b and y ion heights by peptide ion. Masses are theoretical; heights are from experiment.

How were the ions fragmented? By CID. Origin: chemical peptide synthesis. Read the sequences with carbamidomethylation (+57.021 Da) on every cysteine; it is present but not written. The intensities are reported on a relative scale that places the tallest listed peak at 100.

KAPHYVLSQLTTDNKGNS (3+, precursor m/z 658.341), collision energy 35
203.108  1 [y4^2]
217.629  1 [b4^2]
299.161  1 [b5^2]
348.695  3 [b6^2]
368.167  2 [y7^2]
405.209  7 [y4]
418.691  4 [y8^2]
434.251  4 [b4]
448.753  4 [b8^2]
475.233  5 [y9^2]
512.782  32 [b9^2]
519.252  11 [y5]
539.262  3 [y10^2]
569.324  100 [b10^2]
582.778  4 [y11^2]
597.314  13 [b5]
619.848  62 [b11^2]
634.279  19 [y6]
639.320  17 [y12^2]
670.372  14 [b12^2]
696.383  6 [b6]
727.886  7 [b13^2]
735.327  33 [y7]
770.386  7 [y14^2]
784.907  7 [b14^2]
809.467  10 [b7]
836.374  54 [y8]
838.916  3 [y15^2]
848.954  10 [b15^2]
877.465  17 [b16^2]
887.442  9 [y16^2]
896.499  5 [b8]
922.961  12 [y17^2]
934.487  36 [b17^2]
949.458  11 [y9]
1024.557  6 [b9]
1137.641  5 [b10]
1164.549  1 [y11]

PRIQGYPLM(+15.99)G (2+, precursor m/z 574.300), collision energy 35
223.075  13 [y2]
254.161  2 [b2]
336.159  2 [y3]
358.198  8 [b6^2]
367.245  2 [b3]
406.724  4 [b7^2]
433.212  61 [y4]
463.266  7 [b8^2]
495.304  13 [b4]
536.784  46 [b9^2]
552.325  5 [b5]
596.275  3 [y5]
653.296  6 [y6]
715.389  100 [b6]
781.355  1 [y7]
812.441  2 [b7]
894.439  2 [y8]
925.525  28 [b8]

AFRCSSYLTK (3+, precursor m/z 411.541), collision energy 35
147.113  3 [y1]
188.111  1 [b3^2]
219.113  8 [b2]
248.160  10 [y2]
262.658  10 [y4^2]
268.126  5 [b4^2]
306.174  2 [y5^2]
311.642  11 [b5^2]
349.690  2 [y6^2]
355.158  29 [b6^2]
361.245  40 [y3]
375.214  46 [b3]
429.705  1 [y7^2]
436.690  12 [b7^2]
493.232  8 [b8^2]
507.755  100 [y8^2]
524.308  53 [y4]
535.245  5 [b4]
543.755  3 [b9^2]
581.290  47 [y9^2]
611.340  18 [y5]
622.277  5 [b5]
698.372  3 [y6]
709.309  7 [b6]
872.372  2 [b7]

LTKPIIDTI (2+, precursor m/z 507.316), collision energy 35
215.139  26 [b2]
233.150  28 [y2]
343.234  17 [b3]
348.177  15 [y3]
391.245  4 [b7^2]
440.287  2 [b4]
441.768  100 [b8^2]
450.774  3 [y8^2]
461.261  9 [y4]
553.371  21 [b5]
666.455  59 [b6]
671.397  52 [y6]
781.482  57 [b7]
799.492  48 [y7]
882.529  58 [b8]
900.540  12 [y8]

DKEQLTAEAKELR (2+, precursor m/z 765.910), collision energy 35
244.129  3 [b2]
288.203  22 [y2]
373.172  8 [b3]
417.246  9 [y3]
501.230  4 [b4]
515.798  2 [y9^2]
545.341  11 [y4]
579.828  14 [y10^2]
614.314  9 [b5]
616.378  29 [y5]
622.312  1 [b11^2]
644.349  34 [y11^2]
678.854  3 [b12^2]
708.396  100 [y12^2]
715.362  5 [b6]
745.420  22 [y6]
786.399  3 [b7]
816.457  41 [y7]
915.442  9 [b8]
917.505  91 [y8]
986.479  7 [b9]
1030.589  43 [y9]
1114.574  8 [b10]
1158.648  31 [y10]
1243.616  18 [b11]
1287.690  14 [y11]
1356.701  6 [b12]

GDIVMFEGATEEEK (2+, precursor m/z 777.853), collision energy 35
276.155  4 [y2]
286.140  12 [b3]
385.208  19 [b4]
405.198  10 [y3]
516.249  31 [b5]
534.241  23 [y4]
585.753  3 [y10^2]
635.288  51 [y5]
663.317  31 [b6]
691.829  6 [y12^2]
706.325  31 [y6]
749.343  6 [y13^2]
763.347  99 [y7]
792.360  32 [b7]
849.381  13 [b8]
892.389  60 [y8]
920.418  28 [b9]
1021.466  29 [b10]
1039.458  100 [y9]
1150.509  11 [b11]
1170.498  82 [y10]
1269.567  17 [y11]
1279.551  12 [b12]
1408.594  14 [b13]

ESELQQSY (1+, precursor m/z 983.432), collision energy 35
346.124  6 [b3]
397.172  18 [y3]
459.209  10 [b4]
525.230  29 [y4]
587.267  55 [b5]
638.314  27 [y5]
715.326  90 [b6]
767.357  36 [y6]
802.358  100 [b7]
854.389  1 [y7]

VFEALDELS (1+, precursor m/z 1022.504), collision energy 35
447.224  3 [b4]
560.308  7 [b5]
576.288  5 [y5]
647.325  2 [y6]
675.335  5 [b6]
776.367  8 [y7]
804.377  39 [b7]
917.461  100 [b8]
923.436  2 [y8]

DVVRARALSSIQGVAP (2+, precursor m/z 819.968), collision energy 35
470.272  3 [b4]
528.301  1 [b10^2]
541.309  1 [b5]
584.844  2 [b11^2]
648.873  4 [b12^2]
663.386  4 [y13^2]
677.383  17 [b13^2]
697.410  3 [b6]
712.920  30 [y14^2]
726.918  34 [b14^2]
762.436  100 [b15^2]
768.448  1 [b7]
881.532  1 [b8]
1169.664  4 [y12]

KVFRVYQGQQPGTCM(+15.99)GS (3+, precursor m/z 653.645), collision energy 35
310.107  3 [y3]
375.239  3 [b3]
397.240  4 [b6^2]
461.269  11 [b7^2]
470.137  8 [y4]
489.780  3 [b8^2]
531.340  4 [b4]
553.809  20 [b9^2]
571.185  4 [y5]
617.838  100 [b10^2]
628.207  3 [y6]
630.409  6 [b5]
666.365  3 [b11^2]
694.875  4 [b12^2]
725.259  51 [y7]
745.399  28 [b13^2]
793.472  6 [b6]
825.414  24 [b14^2]
853.318  7 [y8]
866.383  4 [y15^2]
898.932  37 [b15^2]
915.917  17 [y16^2]
921.531  1 [b7]
927.443  14 [b16^2]
1038.398  4 [y10]
1106.611  3 [b9]

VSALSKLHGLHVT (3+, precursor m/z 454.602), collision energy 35
187.108  12 [b2]
219.134  3 [y2]
258.145  2 [b3]
332.182  2 [y6^2]
356.193  2 [y3]
371.229  2 [b4]
388.724  2 [y7^2]
418.753  5 [b8^2]
496.288  29 [y9^2]
526.298  7 [y5]
552.830  37 [y10^2]
572.335  46 [b11^2]
588.348  100 [y11^2]
621.870  24 [b12^2]
631.864  64 [y12^2]
663.357  2 [y6]
776.441  1 [y7]